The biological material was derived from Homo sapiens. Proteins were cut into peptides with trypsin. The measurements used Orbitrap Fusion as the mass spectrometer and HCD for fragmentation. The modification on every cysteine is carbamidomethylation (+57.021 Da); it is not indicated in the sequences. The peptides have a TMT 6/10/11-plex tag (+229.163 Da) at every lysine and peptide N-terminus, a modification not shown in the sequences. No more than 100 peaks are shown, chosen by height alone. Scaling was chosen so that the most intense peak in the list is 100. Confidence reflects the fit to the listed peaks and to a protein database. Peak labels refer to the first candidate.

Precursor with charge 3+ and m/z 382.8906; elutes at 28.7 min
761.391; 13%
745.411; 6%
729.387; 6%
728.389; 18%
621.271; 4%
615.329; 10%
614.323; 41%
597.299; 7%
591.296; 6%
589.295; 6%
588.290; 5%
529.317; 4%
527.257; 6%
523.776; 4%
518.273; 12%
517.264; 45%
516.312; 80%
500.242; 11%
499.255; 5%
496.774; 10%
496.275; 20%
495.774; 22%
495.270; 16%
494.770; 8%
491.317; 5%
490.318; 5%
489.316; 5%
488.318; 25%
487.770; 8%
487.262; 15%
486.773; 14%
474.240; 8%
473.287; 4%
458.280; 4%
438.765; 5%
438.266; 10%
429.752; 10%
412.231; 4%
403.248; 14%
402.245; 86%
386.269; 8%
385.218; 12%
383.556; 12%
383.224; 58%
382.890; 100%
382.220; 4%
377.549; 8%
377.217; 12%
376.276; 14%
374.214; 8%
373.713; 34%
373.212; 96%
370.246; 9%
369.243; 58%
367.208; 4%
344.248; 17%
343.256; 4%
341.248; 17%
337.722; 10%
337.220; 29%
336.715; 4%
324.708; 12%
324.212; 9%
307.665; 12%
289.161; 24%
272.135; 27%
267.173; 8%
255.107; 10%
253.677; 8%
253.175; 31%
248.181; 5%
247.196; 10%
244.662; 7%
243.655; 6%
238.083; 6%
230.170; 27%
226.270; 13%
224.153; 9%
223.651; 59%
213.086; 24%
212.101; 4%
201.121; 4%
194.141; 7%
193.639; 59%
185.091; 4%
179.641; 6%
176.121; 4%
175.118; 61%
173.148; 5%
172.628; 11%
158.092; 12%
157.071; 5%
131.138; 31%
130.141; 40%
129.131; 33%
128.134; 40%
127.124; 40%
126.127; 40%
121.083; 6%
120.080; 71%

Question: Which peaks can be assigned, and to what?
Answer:
immonium F 120.080
immonium F isotope 121.083
reporter ion 126.127
reporter ion 127.124
reporter ion 128.134
reporter ion 129.131
reporter ion 130.141
reporter ion 131.138
y1-NH3 158.092
y1 175.118
y1 isotope 176.121
PD-CO internal 185.091
b1 2+ 193.639
b1 2+ isotope 194.141
PD internal 213.086
tag ion 230.170
b2 2+ 267.173
y2-NH3 272.135
y2 289.161
y5 2+ 307.665
b4 2+ 373.212
b4 2+ isotope 373.713
b4 2+ 2nd isotope 374.214
parent-NH3 3+ 377.217
parent-NH3 3+ isotope 377.549
parent 3+ 382.890
parent 3+ isotope 383.224
parent 3+ 2nd isotope 383.556
y3-NH3 385.218
b1 386.269
y3 402.245
y3 isotope 403.248
b5 2+ 429.752
b6 2+ 486.773
y4-H2O 499.255
y4-NH3 500.242
b2-NH3 516.312
y5-NH3 597.299
y5 614.323
y5 isotope 615.329
b4-NH3 728.389
b4-NH3 isotope 729.387
b4 745.411
y6 761.391

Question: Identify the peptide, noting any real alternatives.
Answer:
#1 RFPDLNR | 99%

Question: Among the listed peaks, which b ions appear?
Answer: b1, b2, b4, b5 and b6.

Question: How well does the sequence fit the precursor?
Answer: Since the calculated m/z is 382.8909, the error works out to -0.7 ppm.

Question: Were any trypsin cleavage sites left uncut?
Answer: The number of missed sites is 1: after R1.

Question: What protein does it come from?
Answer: DNA mismatch repair protein Msh2 (MSH2, P43246), residues 383 to 389 (shared; other genes: 1).